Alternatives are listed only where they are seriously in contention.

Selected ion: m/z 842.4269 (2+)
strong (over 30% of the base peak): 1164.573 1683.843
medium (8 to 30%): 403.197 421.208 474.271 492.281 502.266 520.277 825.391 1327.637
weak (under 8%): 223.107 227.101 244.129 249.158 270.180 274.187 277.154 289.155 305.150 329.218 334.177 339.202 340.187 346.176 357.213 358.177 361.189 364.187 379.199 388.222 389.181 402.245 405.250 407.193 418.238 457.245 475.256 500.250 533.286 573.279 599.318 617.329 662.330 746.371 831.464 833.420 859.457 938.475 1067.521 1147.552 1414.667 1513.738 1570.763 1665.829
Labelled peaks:
- 274.187: y2 +VR
- 402.245: y3 +Q
- 533.286: y4 +M
- 662.330: y5 +E
- 825.391: y6 +Y
- 938.475: y7 +I
- 1067.521: y8 +E
- 1164.573: y9 +P
- 1327.637: y10 +Y
- 1414.667: y11 +S
- 1513.738: y12 +V
- 1570.763: y13 +G
- 270.180: b3 +LGV
- 357.213: b4 +S
- 520.277: b5 +Y
- 617.329: b6 +P
- 746.371: b7 +E
- 859.457: b8 +I
- 1147.552: y9-NH3
- 339.202: b4-H2O
- 502.266: b5-H2O
- 599.318: b6-H2O
- 329.218: a4
- 492.281: a5
- 831.464: a8
- 833.420: parent-H2O++
- 1683.843: parent
- 227.101: internal PE
- 244.129: internal GVS
- 249.158: internal IY-CO
- 277.154: internal IY
- 340.187: internal PEI
- 407.193: internal GVSY
Candidate: LGVSYPEIYEMQVR
Certainty: 0.99
Runners-up: none close
Modified residues: none
Elemental formula: C76H118N18O23S
Calculated monoisotopic mass: 1682.8338 Da
Backbone bonds with an ion: 12 of 13
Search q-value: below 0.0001
Taxon: Caulobacter vibrioides
Neutral mass: 1682.839 Da

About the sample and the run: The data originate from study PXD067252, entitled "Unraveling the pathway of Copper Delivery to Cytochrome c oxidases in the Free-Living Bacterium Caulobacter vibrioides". Origin (species): Caulobacter vibrioides NA1000. Recorded for this sample: strain: NA1000; material: whole cells. Enzyme: trypsin. Data acquired on timsTOF Pro.